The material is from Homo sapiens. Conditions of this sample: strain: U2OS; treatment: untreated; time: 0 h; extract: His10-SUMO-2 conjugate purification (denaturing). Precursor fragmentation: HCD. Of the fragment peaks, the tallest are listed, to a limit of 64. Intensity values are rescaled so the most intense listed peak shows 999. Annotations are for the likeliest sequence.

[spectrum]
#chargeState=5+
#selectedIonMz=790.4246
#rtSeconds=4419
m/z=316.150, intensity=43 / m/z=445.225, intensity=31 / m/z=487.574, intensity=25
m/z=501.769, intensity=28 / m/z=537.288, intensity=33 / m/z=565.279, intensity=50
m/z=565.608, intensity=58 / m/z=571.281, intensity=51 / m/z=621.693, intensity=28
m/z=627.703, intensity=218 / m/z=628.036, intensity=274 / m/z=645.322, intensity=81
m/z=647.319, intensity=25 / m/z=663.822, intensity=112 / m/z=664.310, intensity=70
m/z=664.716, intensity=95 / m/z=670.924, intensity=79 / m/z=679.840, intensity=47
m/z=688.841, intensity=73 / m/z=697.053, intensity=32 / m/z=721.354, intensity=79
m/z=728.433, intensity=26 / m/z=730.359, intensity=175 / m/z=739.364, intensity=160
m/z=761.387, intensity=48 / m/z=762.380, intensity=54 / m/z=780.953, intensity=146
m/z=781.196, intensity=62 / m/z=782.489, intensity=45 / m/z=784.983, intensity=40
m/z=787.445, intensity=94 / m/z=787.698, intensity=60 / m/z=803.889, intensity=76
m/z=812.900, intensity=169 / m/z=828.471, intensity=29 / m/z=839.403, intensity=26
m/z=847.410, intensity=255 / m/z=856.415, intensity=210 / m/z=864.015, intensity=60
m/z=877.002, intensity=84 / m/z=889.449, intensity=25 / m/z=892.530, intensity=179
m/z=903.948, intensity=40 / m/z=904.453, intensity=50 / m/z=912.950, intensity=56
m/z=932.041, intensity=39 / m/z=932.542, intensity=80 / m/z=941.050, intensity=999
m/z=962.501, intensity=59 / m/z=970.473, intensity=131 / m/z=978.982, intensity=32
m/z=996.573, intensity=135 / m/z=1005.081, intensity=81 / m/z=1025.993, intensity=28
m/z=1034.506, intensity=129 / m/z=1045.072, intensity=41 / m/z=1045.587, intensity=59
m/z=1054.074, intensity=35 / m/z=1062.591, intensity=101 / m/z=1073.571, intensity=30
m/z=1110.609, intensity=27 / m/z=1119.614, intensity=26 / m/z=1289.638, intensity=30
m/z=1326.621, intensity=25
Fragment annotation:
* 670.92 = y11++
* 728.43 = y12++
* 784.98 = y13++
* 864.02 = y15++
* 892.53 = y16++
* 941.05 = y17++
* 627.70 = y17+++
* 1005.08 = y18++
* 1062.59 = y19++
* 761.39 = b6
* 889.45 = b7
* 445.23 = b7++
* 501.77 = b8++
* 1073.57 = b9
* 537.29 = b9++
* 1289.64 = b11
* 645.32 = b11++
* 688.84 = b12++
* 739.36 = b13++
* 812.90 = b14++
* 856.42 = b15++
* 571.28 = b15+++
* 912.95 = b16++
* 970.47 = b17++
* 647.32 = b17+++
* 1034.51 = b18++
* 932.04 = y17-H2O++
* 932.54 = y17-NH3++
* 996.57 = y18-NH3++
* 1054.07 = y19-NH3++
* 1110.61 = y20-NH3++
* 679.84 = b12-H2O++
* 730.36 = b13-H2O++
* 803.89 = b14-H2O++
* 847.41 = b15-H2O++
* 903.95 = b16-H2O++
* 904.45 = b16-NH3++
* 1025.99 = b18-NH3++
* 316.15 = int. SLD
* 628.04 = y17+++ 13C
Leading candidate: PC(+57.02)RPLHQLATDSTFSLDQPGGTLDLTLIRARLQEK (high)
Modified residues: carbamidomethylation on C2 | Molecular formula: C171H283N51O54S | Calculated mass: 3947.0687 Da | Error: +4.5 ppm | Explained intensity: 76% | Cleavages seen: 17 of 34 | Taxon: Homo sapiens | Neutral mass: 3947.087 Da | Order taken from the database: P1-H6, T10-D11, G21-T22, L25-K35